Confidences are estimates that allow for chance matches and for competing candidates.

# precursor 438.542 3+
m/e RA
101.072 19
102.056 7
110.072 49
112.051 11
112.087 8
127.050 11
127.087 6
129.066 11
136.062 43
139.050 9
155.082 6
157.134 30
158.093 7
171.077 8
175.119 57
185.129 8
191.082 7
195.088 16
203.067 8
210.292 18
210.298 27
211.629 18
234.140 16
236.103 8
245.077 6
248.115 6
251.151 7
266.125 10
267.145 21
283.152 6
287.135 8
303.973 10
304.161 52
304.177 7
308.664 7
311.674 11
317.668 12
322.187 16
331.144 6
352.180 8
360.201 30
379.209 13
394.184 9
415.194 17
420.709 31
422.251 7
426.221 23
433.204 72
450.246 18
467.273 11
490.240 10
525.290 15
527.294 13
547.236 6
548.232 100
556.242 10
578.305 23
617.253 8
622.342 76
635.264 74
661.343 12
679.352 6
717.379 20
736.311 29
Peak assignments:
101.072,immonium Q
102.056,immonium E
110.072,immonium H
112.087,immonium R-NH3
129.066,internal GA
157.134,a2
158.093,y1-NH3
175.119,y1
185.129,b2
195.088,internal HG
203.067,internal SD
245.077,internal DE
251.151,internal LH
266.125,internal HGA
287.135,y2-NH3
304.161,y2
304.177,b3-H2O
322.187,b3
379.209,b4
394.184,internal HGAQ
415.194,y3-H2O
422.251,a5
433.204,y3
450.246,b5
548.232,y4
556.242,y10-H2O^2
578.305,b6
617.253,y5-H2O
635.264,y5
661.343,b7-H2O
679.352,b7
736.311,y6
Hits:
#1 ALHGAQTSDEER, 99%
Mods: none | Calculated monoisotopic mass: 1312.6008 Da | Share of listed intensity explained: 59% | Bond coverage: 10 of 11 | Protein: SRA stem-loop-interacting RNA-binding protein, mitochondrial (Slirp, Q9D8T7) | Residues: 98-109 | Precursor neutral mass: 1312.604 Da

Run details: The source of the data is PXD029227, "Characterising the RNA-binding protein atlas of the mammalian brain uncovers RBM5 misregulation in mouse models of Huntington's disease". The material is from Mus musculus. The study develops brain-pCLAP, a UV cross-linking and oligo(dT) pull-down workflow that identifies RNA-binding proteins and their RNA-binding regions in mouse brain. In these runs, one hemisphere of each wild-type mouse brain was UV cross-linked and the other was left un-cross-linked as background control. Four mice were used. Experimental condition: material: brain hemisphere dissociated cells; genotype: wild type (R6/2 littermate); treatment: UV cross-linked (254 nm); extract: oligo(dT) pull-down of RNA-bound peptides; method: Q Exactive HF, C18 nanoLC, DDA. The proteins underwent trypsin digestion. Method used for fragmentation: HCD.